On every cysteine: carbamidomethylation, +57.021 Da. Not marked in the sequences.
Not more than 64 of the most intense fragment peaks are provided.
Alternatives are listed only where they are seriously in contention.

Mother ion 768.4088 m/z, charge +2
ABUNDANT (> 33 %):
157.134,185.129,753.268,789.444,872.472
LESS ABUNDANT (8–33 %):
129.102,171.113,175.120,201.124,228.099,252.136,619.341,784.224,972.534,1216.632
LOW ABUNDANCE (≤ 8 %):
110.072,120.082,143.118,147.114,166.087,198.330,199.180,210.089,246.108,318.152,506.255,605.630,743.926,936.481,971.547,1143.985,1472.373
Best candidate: IAASSAVM(+15.99)GLIETTR
Confidence: 90%
Mods: oxidation on M8
Calculated mass: 1534.8025 Da
Intensity explained: 54%
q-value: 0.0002
Protein match: Enoyl-CoA hydratase domain-containing protein 2, mitochondrial (Echdc2, Q3TLP5)
Residues: 155-169
Order not shown by the fragments: I1-A2, A3-V7, G9-L10, E12-T14
Peaks accounted for: int AV-CO = 143.118, a(2) = 157.134, int AV = 171.113, y(1) = 175.120, b(2) = 185.129, int ASS-H2O = 228.099, int ASS = 246.108, y(4) = 506.255, y(5) = 619.341, y(7) = 789.444, y(8) = 936.481, y(9)-CH4SO = 971.547

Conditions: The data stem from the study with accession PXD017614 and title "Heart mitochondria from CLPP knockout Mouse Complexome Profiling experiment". Source species: Mus musculus. Sample conditions: material: heart mitochondria; extract: digitonin, BN-PAGE gel slices. The enzyme used for digestion was trypsin. What were the spectra measured on? Q Exactive. Fragment peaks have been charge-reduced to 1+ wherever their charge could be determined.